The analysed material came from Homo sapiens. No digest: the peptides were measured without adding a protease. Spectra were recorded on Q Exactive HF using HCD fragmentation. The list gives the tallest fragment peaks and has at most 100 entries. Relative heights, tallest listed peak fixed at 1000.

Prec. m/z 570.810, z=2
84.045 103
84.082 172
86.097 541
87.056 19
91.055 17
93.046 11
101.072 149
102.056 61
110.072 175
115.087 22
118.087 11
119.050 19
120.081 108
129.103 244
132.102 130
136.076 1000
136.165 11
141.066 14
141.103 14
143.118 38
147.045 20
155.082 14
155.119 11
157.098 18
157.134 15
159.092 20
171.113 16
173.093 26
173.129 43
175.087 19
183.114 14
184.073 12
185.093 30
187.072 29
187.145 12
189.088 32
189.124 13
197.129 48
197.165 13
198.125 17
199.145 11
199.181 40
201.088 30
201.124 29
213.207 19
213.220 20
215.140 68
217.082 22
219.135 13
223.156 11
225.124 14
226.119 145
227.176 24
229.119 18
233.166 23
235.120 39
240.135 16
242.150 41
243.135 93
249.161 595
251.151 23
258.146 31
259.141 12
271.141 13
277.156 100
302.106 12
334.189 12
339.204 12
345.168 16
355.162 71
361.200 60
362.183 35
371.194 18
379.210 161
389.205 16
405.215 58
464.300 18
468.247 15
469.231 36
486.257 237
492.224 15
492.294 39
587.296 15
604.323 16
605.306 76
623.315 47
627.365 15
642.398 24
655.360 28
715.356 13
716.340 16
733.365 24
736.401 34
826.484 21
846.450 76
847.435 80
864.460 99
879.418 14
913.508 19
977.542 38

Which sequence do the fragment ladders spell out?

The 2+ precursor ion, m/z 570.810, has neutral mass 1139.605 Da.

From the C-terminus, the y series, with water plus one proton (19.018) as its origin:
y1 132.102: +113.084 = L/I
y3 389.205: +257.103 = a mass that would fit A + W, or E + Q
y4 486.257: +97.052 = P
y5 623.315: +137.058 = H
y6 736.401: +113.086 = L/I
y7 864.460: +128.059 = Q
y8 977.542: +113.082 = L/I
Taking the last y ion from MH+ leaves 163.07 = Y

b series, N-terminal residue first, counted from a proton (1.007):
b2 277.156: +276.149 = a mass that would fit L/I + Y
b3 405.215: +128.059 = Q
b5 655.360: +250.145 = a mass that would fit H + L/I

These singly charged ions give only part of the sequence: YLQLHP[gap 257.103]L. Read L as L or I.

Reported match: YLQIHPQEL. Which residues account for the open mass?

The gap of 257.103 is QE, calculated 257.101.
Its calculated mass is 1139.598 Da, and the precursor gives 1139.605.

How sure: near certain, 99%
Fragment matches:
84.05,imm(E-H2O)
86.10,imm(L/I)
101.07,imm(Q)
102.06,imm(E)
110.07,imm(H)
132.10,y1
136.08,imm(Y)
198.13,PQ-CO internal
223.16,IH-CO internal
226.12,PQ internal
235.12,HP internal
242.15,LQ internal
243.14,y2-H2O
249.16,a2
251.15,IH internal
277.16,b2
355.16,PQE internal
371.19,y3-H2O
379.21,QIH internal
389.21,y3
405.22,b3
468.25,y4-H2O
469.23,y4-NH3
486.26,y4
492.22,HPQE internal
492.29,LQIH internal
605.31,y5-H2O
623.32,y5
627.37,a5
655.36,b5
736.40,y6
846.45,y7-H2O
847.44,y7-NH3
864.46,y7
977.54,y8